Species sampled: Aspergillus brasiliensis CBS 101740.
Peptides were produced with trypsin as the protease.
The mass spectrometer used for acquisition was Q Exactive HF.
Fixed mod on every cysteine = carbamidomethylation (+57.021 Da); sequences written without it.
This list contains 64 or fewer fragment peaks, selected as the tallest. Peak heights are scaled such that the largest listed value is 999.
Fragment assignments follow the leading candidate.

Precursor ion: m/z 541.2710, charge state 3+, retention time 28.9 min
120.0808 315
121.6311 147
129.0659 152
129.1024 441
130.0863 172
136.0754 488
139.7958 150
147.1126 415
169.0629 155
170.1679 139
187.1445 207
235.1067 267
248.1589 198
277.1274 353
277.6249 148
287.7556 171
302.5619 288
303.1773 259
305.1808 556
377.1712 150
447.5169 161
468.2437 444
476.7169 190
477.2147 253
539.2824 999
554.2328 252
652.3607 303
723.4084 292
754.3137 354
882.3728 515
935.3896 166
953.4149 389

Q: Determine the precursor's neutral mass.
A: In daltons, 1620.791, from (m/z − 1.00728) × 3.

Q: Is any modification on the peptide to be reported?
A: No, there is none to report.

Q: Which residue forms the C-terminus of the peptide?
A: Lysine, written K.

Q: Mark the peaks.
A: {"147.1126": "y1", "248.1589": "y2", "305.1808": "y3", "468.2437": "y4", "539.2824": "y5", "652.3607": "y6", "723.4084": "y7", "129.1024": "y1-H2O", "130.0863": "y1-NH3", "169.0629": "b2-NH3", "554.2328": "b5-NH3", "277.1274": "b5-H2O++", "277.6249": "b5-NH3++", "754.3137": "b7-NH3", "377.1712": "b7-H2O++", "882.3728": "b8-NH3", "953.4149": "b9-NH3", "476.7169": "b9-H2O++", "477.2147": "b9-NH3++", "235.1067": "internal-AY", "120.0808": "imm. F", "136.0754": "imm. Y"}

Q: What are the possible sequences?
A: QGTFHAEQAIAYGTK
Reliability: very strong